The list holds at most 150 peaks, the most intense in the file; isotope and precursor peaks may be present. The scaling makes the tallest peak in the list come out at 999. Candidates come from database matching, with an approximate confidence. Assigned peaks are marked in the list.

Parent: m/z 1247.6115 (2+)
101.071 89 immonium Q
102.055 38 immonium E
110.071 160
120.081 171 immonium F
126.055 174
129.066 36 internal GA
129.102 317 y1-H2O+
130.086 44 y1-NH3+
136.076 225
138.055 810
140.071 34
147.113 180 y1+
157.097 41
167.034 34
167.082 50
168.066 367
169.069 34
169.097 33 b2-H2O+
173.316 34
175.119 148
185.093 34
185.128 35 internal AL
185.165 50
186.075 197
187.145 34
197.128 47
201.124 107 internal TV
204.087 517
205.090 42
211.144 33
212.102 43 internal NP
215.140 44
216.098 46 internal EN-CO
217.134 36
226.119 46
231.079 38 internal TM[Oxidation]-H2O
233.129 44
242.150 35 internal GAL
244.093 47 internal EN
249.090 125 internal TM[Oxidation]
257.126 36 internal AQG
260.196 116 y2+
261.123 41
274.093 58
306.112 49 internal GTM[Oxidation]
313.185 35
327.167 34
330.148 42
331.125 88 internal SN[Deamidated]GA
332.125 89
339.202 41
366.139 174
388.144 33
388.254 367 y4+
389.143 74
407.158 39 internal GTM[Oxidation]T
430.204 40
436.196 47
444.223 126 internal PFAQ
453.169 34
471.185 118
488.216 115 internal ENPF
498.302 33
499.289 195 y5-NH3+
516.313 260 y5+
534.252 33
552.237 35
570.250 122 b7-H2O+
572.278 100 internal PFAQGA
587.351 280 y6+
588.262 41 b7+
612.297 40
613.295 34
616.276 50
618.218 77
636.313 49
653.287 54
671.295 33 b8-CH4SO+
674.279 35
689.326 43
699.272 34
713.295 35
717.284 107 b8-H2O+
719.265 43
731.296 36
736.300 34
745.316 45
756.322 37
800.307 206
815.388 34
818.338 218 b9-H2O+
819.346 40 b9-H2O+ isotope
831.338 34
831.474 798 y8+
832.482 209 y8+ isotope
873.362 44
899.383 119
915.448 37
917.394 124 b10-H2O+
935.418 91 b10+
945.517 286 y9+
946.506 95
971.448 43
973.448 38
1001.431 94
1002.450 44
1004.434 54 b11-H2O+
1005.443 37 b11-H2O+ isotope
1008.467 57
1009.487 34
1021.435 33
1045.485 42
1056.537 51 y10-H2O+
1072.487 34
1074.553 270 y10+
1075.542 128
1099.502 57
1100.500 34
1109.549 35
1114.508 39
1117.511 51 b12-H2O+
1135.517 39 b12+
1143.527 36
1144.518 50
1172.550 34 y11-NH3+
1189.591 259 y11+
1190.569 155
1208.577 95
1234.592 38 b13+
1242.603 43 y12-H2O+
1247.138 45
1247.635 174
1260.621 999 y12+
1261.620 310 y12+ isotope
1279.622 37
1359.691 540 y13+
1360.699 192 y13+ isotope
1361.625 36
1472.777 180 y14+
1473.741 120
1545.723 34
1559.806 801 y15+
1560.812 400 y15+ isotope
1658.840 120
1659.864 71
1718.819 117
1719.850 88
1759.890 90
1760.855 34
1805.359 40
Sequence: VSN[Deamidated]GAGTM[Oxidation]TVSLVADENPFAQGALK (0.90)
Elemental formula: C106H172N28O39S
Calculated mass: 2493.2057 Da
Error: +1.1 ppm
Matched intensity: 56%
Bond coverage: 14 of 24
Measured neutral mass: 2493.208 Da
Stretches of unproven order: V1-T7, M8-V10, P18-F19, G22-A23

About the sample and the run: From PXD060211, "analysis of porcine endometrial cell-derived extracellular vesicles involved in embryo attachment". Sample origin: Sus scrofa domesticus. Peptides were produced with trypsin as the protease. Note that the instrument was Q Exactive.